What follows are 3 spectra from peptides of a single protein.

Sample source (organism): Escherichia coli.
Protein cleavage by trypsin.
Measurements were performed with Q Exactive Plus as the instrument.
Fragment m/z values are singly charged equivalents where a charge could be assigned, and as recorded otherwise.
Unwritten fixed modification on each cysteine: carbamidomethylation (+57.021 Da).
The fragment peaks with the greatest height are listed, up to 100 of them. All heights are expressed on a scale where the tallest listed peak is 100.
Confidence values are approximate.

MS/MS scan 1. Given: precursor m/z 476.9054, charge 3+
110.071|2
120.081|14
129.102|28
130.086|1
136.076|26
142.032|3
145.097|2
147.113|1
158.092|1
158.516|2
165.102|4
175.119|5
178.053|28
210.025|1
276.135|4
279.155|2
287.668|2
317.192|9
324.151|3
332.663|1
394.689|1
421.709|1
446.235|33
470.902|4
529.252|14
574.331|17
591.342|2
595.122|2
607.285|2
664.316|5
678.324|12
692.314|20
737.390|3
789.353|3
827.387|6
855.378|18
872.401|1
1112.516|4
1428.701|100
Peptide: [Gln->pyro-Glu]-QFRNYYKEAAR, high, 99%
Fragment annotation: 175.12: y1, 317.19: y3, 446.24: y4, 574.33: y5, 287.67: y5²⁺, 737.39: y6, 529.25: b4, 692.31: b5, 855.38: b6, 1112.52: b8, 158.09: y1-NH3, 279.16: y5-NH3²⁺, 664.32: a5, 827.39: a6, 470.90: precursor-H2O³⁺, 1428.70: precursor, 120.08: imm F, 136.08: imm Y

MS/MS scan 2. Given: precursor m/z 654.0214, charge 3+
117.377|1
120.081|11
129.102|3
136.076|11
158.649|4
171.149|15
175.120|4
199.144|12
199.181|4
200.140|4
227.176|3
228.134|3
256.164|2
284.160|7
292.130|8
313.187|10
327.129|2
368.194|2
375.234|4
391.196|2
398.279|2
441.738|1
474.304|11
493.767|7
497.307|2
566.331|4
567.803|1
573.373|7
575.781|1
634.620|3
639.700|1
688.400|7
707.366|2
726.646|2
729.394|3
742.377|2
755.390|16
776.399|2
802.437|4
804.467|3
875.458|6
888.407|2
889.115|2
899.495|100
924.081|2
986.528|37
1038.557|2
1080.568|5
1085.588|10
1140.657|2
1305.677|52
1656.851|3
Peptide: VVNIASYQVSPNDVVSIR, high, 99%
Fragment annotation: 175.12: y1, 375.23: y3, 474.30: y4, 573.37: y5, 688.40: y6, 802.44: y7, 899.50: y8, 986.53: y9, 493.77: y9²⁺, 1085.59: y10, 199.14: b2, 313.19: b3, 497.31: b5, 875.46: b8, 441.74: y8-NH3²⁺, 566.33: b6-H2O, 729.39: b7-H2O, 171.15: a2, 200.14: int. NI-CO, 228.13: int. NI, 284.16: int. VSP, 292.13: int. YQ, 327.13: int. PND, 391.20: int. YQV, 136.08: imm Y

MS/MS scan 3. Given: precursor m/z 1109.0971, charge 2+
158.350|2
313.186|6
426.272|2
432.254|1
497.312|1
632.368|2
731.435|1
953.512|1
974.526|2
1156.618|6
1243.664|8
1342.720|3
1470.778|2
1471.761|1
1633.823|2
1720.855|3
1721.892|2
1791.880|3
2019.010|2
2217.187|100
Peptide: VVNIASYQVSPNDVVSIREK, high, 99%
Fragment annotation: 432.25: y3, 632.37: y5, 731.44: y6, 1156.62: y10, 1243.66: y11, 1342.72: y12, 1470.78: y13, 1633.82: y14, 1720.86: y15, 1791.88: y16, 2019.01: y18, 313.19: b3, 426.27: b4, 497.31: b5, 974.53: b9

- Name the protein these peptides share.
  Small ribosomal subunit protein uS4 (rpsD, P0A7W0).

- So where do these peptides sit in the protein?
  QFRNYYKEAAR (71-81), VVNIASYQVSPNDVVSIR (129-146), VVNIASYQVSPNDVVSIREK (129-148).

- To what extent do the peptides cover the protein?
  15% of the sequence (31 out of 206 residues).